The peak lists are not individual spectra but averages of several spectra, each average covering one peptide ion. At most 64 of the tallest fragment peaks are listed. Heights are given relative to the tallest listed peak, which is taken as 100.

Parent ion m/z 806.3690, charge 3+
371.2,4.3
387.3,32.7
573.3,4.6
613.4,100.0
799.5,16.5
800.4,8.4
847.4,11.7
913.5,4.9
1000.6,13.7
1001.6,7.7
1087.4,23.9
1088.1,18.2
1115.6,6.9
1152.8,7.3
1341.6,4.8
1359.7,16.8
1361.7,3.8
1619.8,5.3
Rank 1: IIQESDIMKEDDSNWPEPDR
Confidence in the match: fairly confident
Formula: C102H157N27O39S
Calculated monoisotopic mass: 2416.0853 Da
Intensity explained: 79%
Peak identities:
387.3  y3
613.4  y5
799.5  y6 or b7
1000.6  y8
1001.6  y8 isotope
1087.4  y18-H2O++ or y18-NH3++
1115.6  y9
1152.8  y19++
1341.6  y11-H2O
1359.7  y11

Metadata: Sampled organism(s): Zea mays. Tandem mass spectra were obtained by HCD. Fragment m/z values are accurate only to about 0.5.